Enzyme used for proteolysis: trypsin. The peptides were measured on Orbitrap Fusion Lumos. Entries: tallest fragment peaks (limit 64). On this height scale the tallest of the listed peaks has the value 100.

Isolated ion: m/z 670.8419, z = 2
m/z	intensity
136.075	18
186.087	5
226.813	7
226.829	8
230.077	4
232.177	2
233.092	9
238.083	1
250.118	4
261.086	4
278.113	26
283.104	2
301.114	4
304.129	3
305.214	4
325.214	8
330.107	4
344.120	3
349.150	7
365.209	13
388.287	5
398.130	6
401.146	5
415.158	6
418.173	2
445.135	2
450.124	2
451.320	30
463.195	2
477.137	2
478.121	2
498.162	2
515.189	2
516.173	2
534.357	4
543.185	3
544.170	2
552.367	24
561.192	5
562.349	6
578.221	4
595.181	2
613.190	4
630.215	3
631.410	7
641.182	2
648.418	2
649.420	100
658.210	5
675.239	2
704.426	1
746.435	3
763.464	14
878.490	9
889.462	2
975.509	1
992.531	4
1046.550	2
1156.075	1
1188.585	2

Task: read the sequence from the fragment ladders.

The neutral mass of the precursor (m/z 670.8419, 2+) is 1339.669 Da.

The y series is read from the C-terminus and starts from water plus a proton (19.018):
y1 451.320: +432.302 = K(+304.21)
y2 552.367: +101.047 = T
y3 649.420: +97.053 = P
y4 763.464: +114.044 = N
y5 878.490: +115.026 = D
y6 992.531: +114.041 = N
Last y ion to MH+: 348.15 = unidentified residues

b ions: N-terminus first, starting mass one proton (1.007):
b2 278.113: +277.106 = possibly N + Y (order not shown)
b3 349.150: +71.037 = A
b4 463.195: +114.045 = N
b5 578.221: +115.026 = D

Sequence with mass gaps: <277.106>ANDNPTK[TMTpro].

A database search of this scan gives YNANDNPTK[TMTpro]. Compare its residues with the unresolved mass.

YN accounts for the 277.106 gap (calc. 277.106).
Whole peptide: calculated 1339.669 Da, measured 1339.669.

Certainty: 0.99
Labelled peaks: immonium Y at 136.075, internal NA at 186.087, internal ND at 230.077, a2 at 250.118, b2-NH3 at 261.086, b2 at 278.113, internal AND at 301.114, intact tag at 305.214, internal NDN at 344.120, b3 at 349.150, internal NAND at 415.158, y1 at 451.320, b4 at 463.195, y2-H2O at 534.357, y2 at 552.367, b5-NH3 at 561.192, b5 at 578.221, y3-H2O at 631.410, y3 at 649.420, b6-NH3 at 675.239, y4-NH3 at 746.435, y4 at 763.464, y5 at 878.490, y6-NH3 at 975.509, y6 at 992.531, y7-NH3 at 1046.550